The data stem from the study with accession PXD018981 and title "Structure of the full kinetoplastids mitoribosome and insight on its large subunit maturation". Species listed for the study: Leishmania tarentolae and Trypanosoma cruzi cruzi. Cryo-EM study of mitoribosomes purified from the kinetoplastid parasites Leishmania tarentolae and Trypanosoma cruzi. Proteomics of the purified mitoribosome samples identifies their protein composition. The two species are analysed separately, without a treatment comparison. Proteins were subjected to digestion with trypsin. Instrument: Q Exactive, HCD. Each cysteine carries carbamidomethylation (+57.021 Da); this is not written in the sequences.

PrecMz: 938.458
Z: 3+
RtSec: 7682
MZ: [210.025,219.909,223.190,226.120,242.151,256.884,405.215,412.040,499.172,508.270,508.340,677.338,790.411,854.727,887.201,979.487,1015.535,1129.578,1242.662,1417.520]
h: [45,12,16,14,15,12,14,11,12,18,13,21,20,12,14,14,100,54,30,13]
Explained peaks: 1015.535: y8+, 1129.578: y9+, 1242.662: y10+, 677.338: y5+, 508.270: y8++, 242.151: int. QI, 405.215: int. QYL, 226.120: int. PQ
Leading candidate: TTTHKWSHWDQYLNPQITQSWR (prob. 0.90)
Formula: C128H181N37O36
Calculated monoisotopic mass: 2812.3470 Da
Bond coverage: 4 of 21
From protein: Large ribosomal subunit protein uL15/eL18 domain-containing protein (LtaPh_1600200, A0A640KE63)
Residues the ladder does not order: T1-Y12, P15-I17, T18-R22